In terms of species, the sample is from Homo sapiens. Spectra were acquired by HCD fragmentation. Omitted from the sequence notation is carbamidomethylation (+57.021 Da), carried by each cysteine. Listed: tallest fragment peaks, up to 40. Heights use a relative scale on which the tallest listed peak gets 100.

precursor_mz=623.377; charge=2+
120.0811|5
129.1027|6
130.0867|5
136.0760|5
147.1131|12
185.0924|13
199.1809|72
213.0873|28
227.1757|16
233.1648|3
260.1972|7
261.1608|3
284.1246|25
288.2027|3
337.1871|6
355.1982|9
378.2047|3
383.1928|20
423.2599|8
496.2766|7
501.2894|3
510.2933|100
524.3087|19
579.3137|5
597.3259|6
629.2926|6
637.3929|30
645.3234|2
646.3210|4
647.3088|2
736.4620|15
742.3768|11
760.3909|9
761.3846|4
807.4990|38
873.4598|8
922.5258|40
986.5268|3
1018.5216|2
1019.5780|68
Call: LIPDAVITYIK - 99%
Mods: none | Calculated monoisotopic mass: 1244.7380 Da | Share of listed intensity explained: 86% | Source protein: Nicotinamide/nicotinic acid mononucleotide adenylyltransferase 3 (NMNAT3, Q96T66) | Protein's organism: Homo sapiens | Stretches of unproven order: none
Explained peaks: y1 = 147.11, y2 = 260.20, y3 = 423.26, y4 = 524.31, y5 = 637.39, y6 = 736.46, y7 = 807.50, y8 = 922.53, y9 = 1019.58, b2 = 227.18, b5 = 510.29, y1-H2O = 129.10, y1-NH3 = 130.09, y9-H2O²⁺ = 501.29, a2 = 199.18, int PD-CO = 185.09, int PD = 213.09, int PDA = 284.12, int ITY = 378.20, int PDAV = 383.19, int PDAVI = 496.28, int PDAVIT = 597.33, imm(Y) = 136.08